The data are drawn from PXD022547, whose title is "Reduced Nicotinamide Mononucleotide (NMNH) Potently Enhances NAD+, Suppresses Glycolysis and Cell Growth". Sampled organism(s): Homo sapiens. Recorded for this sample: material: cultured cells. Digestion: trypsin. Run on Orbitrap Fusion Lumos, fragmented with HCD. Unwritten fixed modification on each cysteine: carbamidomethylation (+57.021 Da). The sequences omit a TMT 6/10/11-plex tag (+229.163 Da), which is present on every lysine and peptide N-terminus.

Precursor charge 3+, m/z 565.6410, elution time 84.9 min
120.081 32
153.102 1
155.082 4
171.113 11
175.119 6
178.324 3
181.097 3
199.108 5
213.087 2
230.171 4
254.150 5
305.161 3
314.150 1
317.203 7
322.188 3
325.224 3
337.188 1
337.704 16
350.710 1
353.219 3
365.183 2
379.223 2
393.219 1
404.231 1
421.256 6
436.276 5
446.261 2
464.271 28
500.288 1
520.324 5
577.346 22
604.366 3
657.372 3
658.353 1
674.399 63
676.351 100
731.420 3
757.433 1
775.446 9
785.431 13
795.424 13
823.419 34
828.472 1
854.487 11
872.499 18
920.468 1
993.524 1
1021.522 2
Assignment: SFPDFPTPGVVFR
Assignment confidence: almost certain
Mods: only the fixed ones
Calculated mass: 1693.9031 Da
Bonds covered: 11 of 12
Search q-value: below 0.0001
Protein's organism: Homo sapiens
Neutral mass: 1693.901 Da
Marked peaks: {"120.081": "imm F", "155.082": "internal PG", "171.113": "internal PT-CO", "175.119": "y1", "181.097": "internal PT-H2O", "199.108": "internal PT", "213.087": "internal PD", "230.171": "intact tag", "254.150": "internal PGV", "305.161": "y2-NH3", "317.203": "b1", "322.188": "y2", "337.704": "y6²⁺", "353.219": "internal PGVV", "379.223": "y7-H2O²⁺", "404.231": "y3-NH3", "421.256": "y3", "436.276": "a2", "446.261": "b2-H2O", "464.271": "b2", "500.288": "internal PGVVF", "520.324": "y4", "577.346": "y5", "657.372": "y6-NH3", "674.399": "y6", "676.351": "b4", "757.433": "y7-H2O", "775.446": "y7", "795.424": "a5", "823.419": "b5", "854.487": "y8-H2O", "872.499": "y8", "920.468": "b6", "993.524": "a7", "1021.522": "b7"}